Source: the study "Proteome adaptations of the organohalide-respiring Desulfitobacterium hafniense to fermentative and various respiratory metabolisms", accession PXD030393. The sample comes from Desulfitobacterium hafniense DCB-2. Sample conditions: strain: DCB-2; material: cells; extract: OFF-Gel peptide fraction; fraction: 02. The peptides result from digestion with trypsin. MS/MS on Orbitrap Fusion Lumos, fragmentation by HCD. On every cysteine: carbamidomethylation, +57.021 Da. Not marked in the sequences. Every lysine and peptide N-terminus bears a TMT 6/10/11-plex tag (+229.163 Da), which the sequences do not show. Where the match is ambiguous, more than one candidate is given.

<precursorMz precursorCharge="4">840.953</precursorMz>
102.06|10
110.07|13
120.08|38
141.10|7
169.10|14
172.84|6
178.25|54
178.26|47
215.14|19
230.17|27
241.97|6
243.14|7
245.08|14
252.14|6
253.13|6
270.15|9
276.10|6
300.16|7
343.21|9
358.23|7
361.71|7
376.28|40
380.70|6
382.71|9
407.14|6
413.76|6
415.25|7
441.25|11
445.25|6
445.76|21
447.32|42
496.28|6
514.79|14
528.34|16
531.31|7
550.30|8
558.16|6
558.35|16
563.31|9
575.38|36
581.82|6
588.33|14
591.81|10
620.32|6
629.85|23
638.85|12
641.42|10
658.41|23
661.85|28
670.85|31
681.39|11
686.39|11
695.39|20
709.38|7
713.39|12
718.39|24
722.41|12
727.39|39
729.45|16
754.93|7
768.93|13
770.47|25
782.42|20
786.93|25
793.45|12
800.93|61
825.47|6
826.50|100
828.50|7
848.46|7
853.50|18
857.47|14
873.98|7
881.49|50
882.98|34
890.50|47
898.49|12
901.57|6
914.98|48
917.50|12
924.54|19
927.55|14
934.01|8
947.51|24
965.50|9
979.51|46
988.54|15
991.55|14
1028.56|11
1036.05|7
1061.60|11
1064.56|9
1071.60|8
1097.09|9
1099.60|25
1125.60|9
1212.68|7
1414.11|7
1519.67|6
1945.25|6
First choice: QGLLEM[Oxidation]AHGGTLFLDELGELTPAM[Oxidation]QAK (prob. 0.99)
PTMs: oxidation on M6 and oxidation on M24
Calculated mass: 3359.7511 Da
Intensity explained: 63%
Cleavages seen: 25 of 26
Protein: Stage 0 sporulation protein A homolog (Dhaf_0198, B8FZI3)
Neutral mass: 3359.783 Da
Identified fragments:
- y6-CH4SO, 826.50
- b13^2, 800.93
- b15^2, 914.98
- y6, 890.50
- b16^2, 979.51
- y2, 447.32
- y1, 376.28
- b12^2, 727.39
- imm(F), 120.08
- y3, 575.38
- b11^2, 670.85
- b11-H2O^2, 661.85
- tag ion, 230.17
- b5, 770.47
- b12-H2O^2, 718.39
- y4-CH4SO, 658.41
- y6^2, 445.76
- internal TL, 215.14
- b7-CH4SO, 924.54
- b6-CH4SO, 853.50
- y3-NH3, 558.35
- y5-CH4SO, 729.45
- b3, 528.34
- b7, 988.54
- b14^2, 857.47
- y7, 991.55
- y7-CH4SO, 927.55
- internal DE, 245.08
- internal PA, 169.10
- imm(H), 110.07
- b6, 917.50
- y4, 722.41
- y5, 793.45
- b8-CH4SO, 1061.60
- imm(E), 102.06
- b4, 641.42
- b9^2, 591.81
- b8, 1125.60
- b18^2, 1064.56
- internal TPA, 270.15
- b8^2, 563.31
- y4^2, 361.71
- b17^2, 1036.05
- b2, 415.25
- internal LE, 243.14
- internal ELG, 300.16
- b14-H2O^2, 848.46
- internal PA-CO, 141.10
- b1, 358.23
- b10^2, 620.32
- y7^2, 496.28
- y6-CH4SO^2, 413.76
- internal TPA-H2O, 252.14
- internal M[Oxidation]Q, 276.10